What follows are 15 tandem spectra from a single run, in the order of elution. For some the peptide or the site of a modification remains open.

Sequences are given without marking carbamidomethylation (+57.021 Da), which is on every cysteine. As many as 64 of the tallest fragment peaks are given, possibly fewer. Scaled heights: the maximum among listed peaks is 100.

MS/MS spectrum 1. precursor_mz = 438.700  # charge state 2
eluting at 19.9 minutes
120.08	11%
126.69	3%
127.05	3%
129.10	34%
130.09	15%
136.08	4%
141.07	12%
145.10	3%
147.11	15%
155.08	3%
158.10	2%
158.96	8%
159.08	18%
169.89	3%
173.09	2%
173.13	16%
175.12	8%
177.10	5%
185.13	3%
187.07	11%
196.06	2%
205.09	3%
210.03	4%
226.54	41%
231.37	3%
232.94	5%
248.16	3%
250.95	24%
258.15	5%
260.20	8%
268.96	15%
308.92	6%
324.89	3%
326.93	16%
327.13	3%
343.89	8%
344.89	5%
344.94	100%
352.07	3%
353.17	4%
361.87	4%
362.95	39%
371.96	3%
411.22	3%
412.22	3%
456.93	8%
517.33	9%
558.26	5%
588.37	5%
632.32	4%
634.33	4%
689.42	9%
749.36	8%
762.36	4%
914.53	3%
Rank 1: GGGFM[+15.9949]YTK
Probability correct: 0.90
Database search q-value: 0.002 | Observed mass: 875.385 Da
Interpreted peaks:
120.08	11% "imm. F"
126.69	3% "?"
127.05	3% "?"
129.10	34% "y1-H2O"
130.09	15% "y1-NH3"
136.08	4% "imm. Y"
141.07	12% "?"
145.10	3% "?"
147.11	15% "y1"
155.08	3% "?"
158.10	2% "?"
158.96	8% "?"
159.08	18% "?"
169.89	3% "?"
173.09	2% "?"
173.13	16% "?"
175.12	8% "?"
177.10	5% "?"
185.13	3% "?"
187.07	11% "?"
196.06	2% "?"
205.09	3% "?"
210.03	4% "?"
226.54	41% "?"
231.37	3% "?"
232.94	5% "?"
248.16	3% "y2"
250.95	24% "?"
258.15	5% "?"
260.20	8% "?"
268.96	15% "?"
308.92	6% "?"
324.89	3% "?"
326.93	16% "?"
327.13	3% "?"
343.89	8% "?"
344.89	5% "?"
344.94	100% "?"
352.07	3% "?"
353.17	4% "y5^2"
361.87	4% "?"
362.95	39% "?"
371.96	3% "?"
411.22	3% "y3"
412.22	3% "?"
456.93	8% "?"
517.33	9% "?"
558.26	5% "y4"
588.37	5% "?"
632.32	4% "?"
634.33	4% "?"
689.42	9% "?"
749.36	8% "?"
762.36	4% "y6"
914.53	3% "?"

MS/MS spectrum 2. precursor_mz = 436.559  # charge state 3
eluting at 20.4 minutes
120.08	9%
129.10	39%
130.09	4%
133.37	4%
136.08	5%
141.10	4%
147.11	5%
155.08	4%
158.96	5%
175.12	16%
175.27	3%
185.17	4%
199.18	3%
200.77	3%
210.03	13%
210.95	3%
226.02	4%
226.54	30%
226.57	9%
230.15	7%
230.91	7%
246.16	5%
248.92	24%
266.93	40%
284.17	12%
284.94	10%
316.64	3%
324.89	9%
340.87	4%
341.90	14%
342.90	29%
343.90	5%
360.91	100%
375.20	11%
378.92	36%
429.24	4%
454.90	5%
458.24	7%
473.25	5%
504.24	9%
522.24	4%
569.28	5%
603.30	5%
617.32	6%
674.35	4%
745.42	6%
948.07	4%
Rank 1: TKVLTDQM[+15.9949]EAR
Probability correct: 0.90
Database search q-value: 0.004 | Observed mass: 1306.655 Da
Interpreted peaks:
120.08	9% "?"
129.10	39% "?"
130.09	4% "?"
133.37	4% "?"
136.08	5% "?"
141.10	4% "?"
147.11	5% "?"
155.08	4% "?"
158.96	5% "?"
175.12	16% "y1"
175.27	3% "?"
185.17	4% "?"
199.18	3% "?"
200.77	3% "?"
210.03	13% "?"
210.95	3% "?"
226.02	4% "?"
226.54	30% "?"
226.57	9% "?"
230.15	7% "b2"
230.91	7% "?"
246.16	5% "y2"
248.92	24% "?"
266.93	40% "?"
284.17	12% "?"
284.94	10% "?"
316.64	3% "y5-H2O^2"
324.89	9% "?"
340.87	4% "?"
341.90	14% "?"
342.90	29% "?"
343.90	5% "?"
360.91	100% "?"
375.20	11% "y3"
378.92	36% "?"
429.24	4% "?"
454.90	5% "?"
458.24	7% "b8-H2O^2"
473.25	5% "?"
504.24	9% "?"
522.24	4% "y4"
569.28	5% "?"
603.30	5% "?"
617.32	6% "?"
674.35	4% "?"
745.42	6% "?"
948.07	4% "?"

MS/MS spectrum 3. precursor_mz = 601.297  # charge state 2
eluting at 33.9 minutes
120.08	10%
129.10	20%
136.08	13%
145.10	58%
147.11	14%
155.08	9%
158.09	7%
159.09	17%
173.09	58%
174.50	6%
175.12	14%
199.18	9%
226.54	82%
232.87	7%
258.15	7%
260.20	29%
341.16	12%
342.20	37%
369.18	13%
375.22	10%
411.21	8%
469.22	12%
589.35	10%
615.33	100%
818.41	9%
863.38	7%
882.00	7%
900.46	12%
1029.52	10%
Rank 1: TAEEGVPGWQK
Probability correct: 0.90
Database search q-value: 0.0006 | Observed mass: 1200.579 Da
Interpreted peaks:
120.08	10% "?"
129.10	20% "y1-H2O"
136.08	13% "?"
145.10	58% "a2"
147.11	14% "y1"
155.08	9% "b2-H2O"
158.09	7% "?"
159.09	17% "imm. W"
173.09	58% "b2"
174.50	6% "?"
175.12	14% "?"
199.18	9% "?"
226.54	82% "?"
232.87	7% "?"
258.15	7% "y2-NH3"
260.20	29% "?"
341.16	12% "internal PGW"
342.20	37% "?"
369.18	13% "?"
375.22	10% "?"
411.21	8% "?"
469.22	12% "internal PGWQ"
589.35	10% "?"
615.33	100% "y5"
818.41	9% "?"
863.38	7% "?"
882.00	7% "?"
900.46	12% "y8"
1029.52	10% "y9"

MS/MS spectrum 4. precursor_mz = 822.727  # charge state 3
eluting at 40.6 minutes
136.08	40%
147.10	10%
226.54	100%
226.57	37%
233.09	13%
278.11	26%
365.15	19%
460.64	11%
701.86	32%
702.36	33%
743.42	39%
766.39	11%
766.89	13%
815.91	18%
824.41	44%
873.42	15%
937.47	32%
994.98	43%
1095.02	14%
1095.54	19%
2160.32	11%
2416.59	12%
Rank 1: YNSLDQDVEPGSRFDPTKGQGR
Probability correct: 0.90
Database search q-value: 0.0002 | Observed mass: 2465.159 Da
Interpreted peaks:
136.08	40% "imm. Y"
147.10	10% "?"
226.54	100% "?"
226.57	37% "?"
233.09	13% "?"
278.11	26% "b2"
365.15	19% "b3"
460.64	11% "?"
701.86	32% "y13^2"
702.36	33% "y13^2 M+1"
743.42	39% "y7"
766.39	11% "y14^2"
766.89	13% "y14^2 M+1"
815.91	18% "y15^2"
824.41	44% "?"
873.42	15% "?"
937.47	32% "y17^2"
994.98	43% "y18^2"
1095.02	14% "y20^2"
1095.54	19% "?"
2160.32	11% "?"
2416.59	12% "?"

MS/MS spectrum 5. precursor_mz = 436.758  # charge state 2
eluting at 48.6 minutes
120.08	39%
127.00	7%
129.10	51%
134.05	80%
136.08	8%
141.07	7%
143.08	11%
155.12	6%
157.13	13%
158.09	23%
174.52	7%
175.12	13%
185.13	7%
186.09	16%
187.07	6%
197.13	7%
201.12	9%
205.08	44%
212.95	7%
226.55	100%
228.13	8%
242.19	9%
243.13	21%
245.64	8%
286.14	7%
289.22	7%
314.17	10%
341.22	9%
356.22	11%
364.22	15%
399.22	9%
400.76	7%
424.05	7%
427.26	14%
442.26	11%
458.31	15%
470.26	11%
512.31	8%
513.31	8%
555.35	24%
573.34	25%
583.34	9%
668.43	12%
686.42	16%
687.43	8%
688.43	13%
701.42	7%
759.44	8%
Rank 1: IKLELAAD
Probability correct: 0.95
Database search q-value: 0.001 | Observed mass: 871.501 Da
Interpreted peaks:
120.08	39% "?"
127.00	7% "?"
129.10	51% "?"
134.05	80% "y1"
136.08	8% "?"
141.07	7% "?"
143.08	11% "?"
155.12	6% "?"
157.13	13% "?"
158.09	23% "?"
174.52	7% "?"
175.12	13% "?"
185.13	7% "?"
186.09	16% "?"
187.07	6% "y2-H2O"
197.13	7% "?"
201.12	9% "?"
205.08	44% "y2"
212.95	7% "?"
226.55	100% "?"
228.13	8% "?"
242.19	9% "b2"
243.13	21% "?"
245.64	8% "?"
286.14	7% "?"
289.22	7% "?"
314.17	10% "internal ELA"
341.22	9% "?"
356.22	11% "internal LEL"
364.22	15% "?"
399.22	9% "?"
400.76	7% "?"
424.05	7% "?"
427.26	14% "internal LELA"
442.26	11% "?"
458.31	15% "?"
470.26	11% "?"
512.31	8% "?"
513.31	8% "?"
555.35	24% "?"
573.34	25% "?"
583.34	9% "?"
668.43	12% "b6"
686.42	16% "?"
687.43	8% "?"
688.43	13% "?"
701.42	7% "?"
759.44	8% "?"

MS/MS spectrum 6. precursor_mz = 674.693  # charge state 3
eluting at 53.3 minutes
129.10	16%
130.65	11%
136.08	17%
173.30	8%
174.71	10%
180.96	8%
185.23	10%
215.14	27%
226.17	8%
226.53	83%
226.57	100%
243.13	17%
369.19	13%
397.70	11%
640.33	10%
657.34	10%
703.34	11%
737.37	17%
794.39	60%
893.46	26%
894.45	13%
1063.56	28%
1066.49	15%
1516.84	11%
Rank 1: ELTVSNTTIGIVGPAGAHER
Probability correct: 0.90
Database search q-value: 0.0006 | Observed mass: 2021.057 Da
Interpreted peaks:
129.10	16% "?"
130.65	11% "?"
136.08	17% "?"
173.30	8% "?"
174.71	10% "?"
180.96	8% "?"
185.23	10% "?"
215.14	27% "a2"
226.17	8% "?"
226.53	83% "?"
226.57	100% "?"
243.13	17% "b2"
369.19	13% "y7^2"
397.70	11% "y8^2"
640.33	10% "?"
657.34	10% "?"
703.34	11% "?"
737.37	17% "y7"
794.39	60% "y8"
893.46	26% "y9"
894.45	13% "?"
1063.56	28% "y11"
1066.49	15% "?"
1516.84	11% "?"

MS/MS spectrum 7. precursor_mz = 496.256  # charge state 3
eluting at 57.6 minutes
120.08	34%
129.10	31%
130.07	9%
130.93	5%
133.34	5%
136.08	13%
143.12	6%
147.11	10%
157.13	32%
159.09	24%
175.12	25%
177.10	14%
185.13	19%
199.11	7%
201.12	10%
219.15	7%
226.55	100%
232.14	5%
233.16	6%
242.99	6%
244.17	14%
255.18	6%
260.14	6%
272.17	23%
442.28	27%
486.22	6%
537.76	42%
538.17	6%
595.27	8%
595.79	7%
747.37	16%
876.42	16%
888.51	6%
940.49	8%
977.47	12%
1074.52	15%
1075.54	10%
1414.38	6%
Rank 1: IALDPTEWEKER
Probability correct: 0.99
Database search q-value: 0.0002 | Observed mass: 1485.746 Da
Interpreted peaks:
120.08	34% "?"
129.10	31% "?"
130.07	9% "?"
130.93	5% "?"
133.34	5% "?"
136.08	13% "?"
143.12	6% "?"
147.11	10% "?"
157.13	32% "a2"
159.09	24% "imm. W"
175.12	25% "y1"
177.10	14% "?"
185.13	19% "b2"
199.11	7% "?"
201.12	10% "?"
219.15	7% "?"
226.55	100% "?"
232.14	5% "?"
233.16	6% "?"
242.99	6% "?"
244.17	14% "?"
255.18	6% "?"
260.14	6% "?"
272.17	23% "?"
442.28	27% "?"
486.22	6% "?"
537.76	42% "y8^2"
538.17	6% "?"
595.27	8% "y9^2"
595.79	7% "?"
747.37	16% "y5"
876.42	16% "y6"
888.51	6% "?"
940.49	8% "?"
977.47	12% "y7"
1074.52	15% "y8"
1075.54	10% "?"
1414.38	6% "?"

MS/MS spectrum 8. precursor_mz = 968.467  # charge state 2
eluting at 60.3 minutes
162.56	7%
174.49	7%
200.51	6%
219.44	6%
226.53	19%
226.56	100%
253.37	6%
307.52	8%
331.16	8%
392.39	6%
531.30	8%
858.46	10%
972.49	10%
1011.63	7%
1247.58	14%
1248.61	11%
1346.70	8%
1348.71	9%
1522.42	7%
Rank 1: TASAMQVSSTNPMVGLEGR
Probability correct: 0.60
Also possible: other, 0.40
Observed mass: 1934.919 Da
Interpreted peaks:
162.56	7% "?"
174.49	7% "?"
200.51	6% "?"
219.44	6% "?"
226.53	19% "?"
226.56	100% "?"
253.37	6% "?"
307.52	8% "?"
331.16	8% "b4"
392.39	6% "?"
531.30	8% "y5"
858.46	10% "y8"
972.49	10% "y9"
1011.63	7% "?"
1247.58	14% "?"
1248.61	11% "?"
1346.70	8% "?"
1348.71	9% "?"
1522.42	7% "?"

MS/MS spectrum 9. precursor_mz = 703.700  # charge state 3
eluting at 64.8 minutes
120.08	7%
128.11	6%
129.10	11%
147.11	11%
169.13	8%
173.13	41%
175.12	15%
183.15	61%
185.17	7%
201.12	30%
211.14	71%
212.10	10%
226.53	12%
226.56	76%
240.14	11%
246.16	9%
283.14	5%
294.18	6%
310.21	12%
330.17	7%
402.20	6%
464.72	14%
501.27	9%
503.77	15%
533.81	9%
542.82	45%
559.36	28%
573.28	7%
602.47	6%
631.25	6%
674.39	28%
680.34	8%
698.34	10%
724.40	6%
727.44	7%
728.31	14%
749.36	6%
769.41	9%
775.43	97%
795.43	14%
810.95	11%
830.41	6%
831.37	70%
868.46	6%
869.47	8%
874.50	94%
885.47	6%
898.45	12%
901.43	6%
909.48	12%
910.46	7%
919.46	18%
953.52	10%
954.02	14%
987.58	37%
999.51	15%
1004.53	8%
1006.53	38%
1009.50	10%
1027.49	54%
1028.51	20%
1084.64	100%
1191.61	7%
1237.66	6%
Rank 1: ETFKQDVALAPNASTELFK
Probability correct: 0.90
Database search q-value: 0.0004 | Observed mass: 2108.078 Da
Interpreted peaks:
120.08	7% "imm. F"
128.11	6% "?"
129.10	11% "y1-H2O"
147.11	11% "y1"
169.13	8% "?"
173.13	41% "?"
175.12	15% "?"
183.15	61% "?"
185.17	7% "?"
201.12	30% "?"
211.14	71% "?"
212.10	10% "?"
226.53	12% "?"
226.56	76% "?"
240.14	11% "?"
246.16	9% "?"
283.14	5% "?"
294.18	6% "y2"
310.21	12% "?"
330.17	7% "?"
402.20	6% "?"
464.72	14% "?"
501.27	9% "?"
503.77	15% "y9^2"
533.81	9% "?"
542.82	45% "?"
559.36	28% "?"
573.28	7% "?"
602.47	6% "?"
631.25	6% "?"
674.39	28% "?"
680.34	8% "?"
698.34	10% "?"
724.40	6% "y6"
727.44	7% "?"
728.31	14% "?"
749.36	6% "b6"
769.41	9% "?"
775.43	97% "?"
795.43	14% "y7"
810.95	11% "?"
830.41	6% "b7-H2O"
831.37	70% "?"
868.46	6% "?"
869.47	8% "?"
874.50	94% "?"
885.47	6% "?"
898.45	12% "?"
901.43	6% "b8-H2O"
909.48	12% "y8"
910.46	7% "?"
919.46	18% "b8"
953.52	10% "?"
954.02	14% "?"
987.58	37% "?"
999.51	15% "?"
1004.53	8% "?"
1006.53	38% "y9"
1009.50	10% "?"
1027.49	54% "?"
1028.51	20% "?"
1084.64	100% "?"
1191.61	7% "?"
1237.66	6% "?"
Probable co-eluting peptide: SLEKDEEPVPLVTDTVIAR/3 at m/z 704.38, with 175.12 y1, 201.12 b2, 246.16 y2, 330.17 b3, 559.36 y5, 674.39 y6, 775.43 y7, 987.58 y9, 1084.64 y10

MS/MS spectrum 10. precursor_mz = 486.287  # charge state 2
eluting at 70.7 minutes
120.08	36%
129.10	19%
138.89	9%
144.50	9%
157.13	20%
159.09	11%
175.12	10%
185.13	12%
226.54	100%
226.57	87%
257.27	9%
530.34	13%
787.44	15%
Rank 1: ALAWLIER
Probability correct: 0.90
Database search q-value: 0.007 | Observed mass: 970.559 Da
Interpreted peaks:
120.08	36% "?"
129.10	19% "?"
138.89	9% "?"
144.50	9% "?"
157.13	20% "a2"
159.09	11% "imm. W"
175.12	10% "y1"
185.13	12% "b2"
226.54	100% "?"
226.57	87% "?"
257.27	9% "?"
530.34	13% "y4"
787.44	15% "y6"

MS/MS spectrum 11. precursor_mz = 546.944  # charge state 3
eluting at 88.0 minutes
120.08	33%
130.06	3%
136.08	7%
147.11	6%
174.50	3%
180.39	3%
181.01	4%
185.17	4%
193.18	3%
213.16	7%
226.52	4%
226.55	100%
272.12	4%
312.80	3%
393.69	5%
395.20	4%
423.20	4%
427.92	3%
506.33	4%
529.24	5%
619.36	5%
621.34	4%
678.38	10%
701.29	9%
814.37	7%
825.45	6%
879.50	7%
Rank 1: GDLHYDIFGDVFLK
Probability correct: 0.90
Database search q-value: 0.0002 | Observed mass: 1637.810 Da
Interpreted peaks:
120.08	33% "imm. F"
130.06	3% "?"
136.08	7% "imm. Y"
147.11	6% "y1"
174.50	3% "?"
180.39	3% "?"
181.01	4% "?"
185.17	4% "?"
193.18	3% "?"
213.16	7% "?"
226.52	4% "?"
226.55	100% "?"
272.12	4% "internal GDV"
312.80	3% "?"
393.69	5% "?"
395.20	4% "?"
423.20	4% "b4"
427.92	3% "?"
506.33	4% "y4"
529.24	5% "internal DLHY"
619.36	5% "?"
621.34	4% "?"
678.38	10% "y6"
701.29	9% "b6"
814.37	7% "b7"
825.45	6% "y7"
879.50	7% "?"

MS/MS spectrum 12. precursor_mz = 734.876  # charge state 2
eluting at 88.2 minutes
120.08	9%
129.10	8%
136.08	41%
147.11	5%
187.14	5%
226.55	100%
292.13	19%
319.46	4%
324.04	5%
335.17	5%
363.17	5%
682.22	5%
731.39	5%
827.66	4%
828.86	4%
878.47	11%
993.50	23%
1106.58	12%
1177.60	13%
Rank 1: AGYAIDFQDLISR
Probability correct: 0.90
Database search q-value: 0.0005 | Observed mass: 1467.737 Da
Interpreted peaks:
120.08	9% "imm. F"
129.10	8% "?"
136.08	41% "imm. Y"
147.11	5% "?"
187.14	5% "?"
226.55	100% "?"
292.13	19% "b3"
319.46	4% "?"
324.04	5% "?"
335.17	5% "a4"
363.17	5% "b4"
682.22	5% "?"
731.39	5% "y6"
827.66	4% "?"
828.86	4% "?"
878.47	11% "y7"
993.50	23% "y8"
1106.58	12% "y9"
1177.60	13% "y10"

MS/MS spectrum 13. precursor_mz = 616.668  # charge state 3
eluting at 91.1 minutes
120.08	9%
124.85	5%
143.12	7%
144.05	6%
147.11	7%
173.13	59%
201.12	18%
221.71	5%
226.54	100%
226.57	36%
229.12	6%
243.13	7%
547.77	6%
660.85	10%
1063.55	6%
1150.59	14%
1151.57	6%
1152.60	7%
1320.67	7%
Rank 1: SILDVGLSEYGHFVALK
Probability correct: 0.90
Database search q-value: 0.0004 | Observed mass: 1846.982 Da
Interpreted peaks:
120.08	9% "imm. F"
124.85	5% "?"
143.12	7% "?"
144.05	6% "?"
147.11	7% "y1"
173.13	59% "a2"
201.12	18% "b2"
221.71	5% "?"
226.54	100% "?"
226.57	36% "?"
229.12	6% "internal LD"
243.13	7% "?"
547.77	6% "?"
660.85	10% "y12^2"
1063.55	6% "y9"
1150.59	14% "y10"
1151.57	6% "?"
1152.60	7% "?"
1320.67	7% "y12"

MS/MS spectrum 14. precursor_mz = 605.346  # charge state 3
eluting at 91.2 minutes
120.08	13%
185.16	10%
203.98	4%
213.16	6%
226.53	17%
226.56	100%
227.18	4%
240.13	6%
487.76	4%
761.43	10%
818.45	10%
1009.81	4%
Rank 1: IVLAPAAVNFGPELQFK
Probability correct: 0.60
Also possible: other, 0.40
Observed mass: 1813.016 Da
Interpreted peaks:
120.08	13% "imm. F"
185.16	10% "a2"
203.98	4% "?"
213.16	6% "b2"
226.53	17% "?"
226.56	100% "?"
227.18	4% "?"
240.13	6% "internal APA"
487.76	4% "?"
761.43	10% "y6"
818.45	10% "y7"
1009.81	4% "?"

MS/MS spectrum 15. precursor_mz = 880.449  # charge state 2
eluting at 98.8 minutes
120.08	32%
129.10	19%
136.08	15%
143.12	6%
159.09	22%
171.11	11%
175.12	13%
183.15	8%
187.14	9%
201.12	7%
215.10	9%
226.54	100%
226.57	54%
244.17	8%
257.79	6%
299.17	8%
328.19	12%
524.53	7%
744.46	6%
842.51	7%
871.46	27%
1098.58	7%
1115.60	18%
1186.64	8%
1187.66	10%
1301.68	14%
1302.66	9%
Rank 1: VDLMDAGTDVVDILAGR
Probability correct: 0.90
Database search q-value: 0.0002 | Observed mass: 1758.883 Da
Interpreted peaks:
120.08	32% "?"
129.10	19% "?"
136.08	15% "?"
143.12	6% "?"
159.09	22% "?"
171.11	11% "?"
175.12	13% "y1"
183.15	8% "?"
187.14	9% "?"
201.12	7% "?"
215.10	9% "b2"
226.54	100% "?"
226.57	54% "?"
244.17	8% "?"
257.79	6% "?"
299.17	8% "?"
328.19	12% "b3"
524.53	7% "?"
744.46	6% "?"
842.51	7% "y8"
871.46	27% "?"
1098.58	7% "y11-NH3"
1115.60	18% "y11"
1186.64	8% "y12"
1187.66	10% "?"
1301.68	14% "y13"
1302.66	9% "?"

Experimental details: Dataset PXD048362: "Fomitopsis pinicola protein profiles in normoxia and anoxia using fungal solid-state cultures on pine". The biological material was derived from Fomitopsis pinicola. Protease: trypsin. Spectrometer: Orbitrap Exploris 480.